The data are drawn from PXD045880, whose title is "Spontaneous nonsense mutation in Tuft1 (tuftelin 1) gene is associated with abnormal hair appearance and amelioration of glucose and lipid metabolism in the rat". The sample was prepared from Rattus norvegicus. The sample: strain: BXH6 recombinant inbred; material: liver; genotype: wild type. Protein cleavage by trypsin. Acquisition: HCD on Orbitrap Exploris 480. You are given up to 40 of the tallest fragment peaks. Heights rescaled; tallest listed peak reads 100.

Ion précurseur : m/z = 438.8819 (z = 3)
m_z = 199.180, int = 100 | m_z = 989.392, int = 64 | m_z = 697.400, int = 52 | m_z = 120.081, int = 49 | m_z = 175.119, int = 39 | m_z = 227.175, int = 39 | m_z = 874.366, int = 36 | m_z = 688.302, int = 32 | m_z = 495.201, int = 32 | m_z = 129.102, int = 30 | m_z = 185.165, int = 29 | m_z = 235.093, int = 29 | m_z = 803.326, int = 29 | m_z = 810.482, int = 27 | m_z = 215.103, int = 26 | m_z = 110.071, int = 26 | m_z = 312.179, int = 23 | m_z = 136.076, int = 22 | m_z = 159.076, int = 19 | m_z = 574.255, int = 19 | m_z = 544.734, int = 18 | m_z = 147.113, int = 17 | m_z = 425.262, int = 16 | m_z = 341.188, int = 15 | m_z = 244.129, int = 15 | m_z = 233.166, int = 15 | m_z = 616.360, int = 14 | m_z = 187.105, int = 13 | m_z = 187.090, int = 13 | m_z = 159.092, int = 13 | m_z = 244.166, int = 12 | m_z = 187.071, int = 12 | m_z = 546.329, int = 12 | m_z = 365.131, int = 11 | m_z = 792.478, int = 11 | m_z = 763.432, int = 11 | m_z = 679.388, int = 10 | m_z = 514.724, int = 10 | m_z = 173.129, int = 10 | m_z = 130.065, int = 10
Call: LLVDADNC(mmts)LHR (99%)
Mass error: +1.4 ppm
Explained intensity: 54%
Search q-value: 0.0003
Species: Rattus norvegicus
Neutral mass: 1313.624 Da
Residues whose order the peaks leave open: none
Fragment annotation: 110.071: H immonium, 159.076: int DA-CO, 175.119: y1, 187.071: int DA, 199.180: a2, 215.103: int VD, 227.175: b2, 312.179: y2, 425.262: y3, 495.201: y8(2+), 544.734: y9(2+), 574.255: y4, 688.302: y5, 803.326: y6, 874.366: y7, 989.392: y8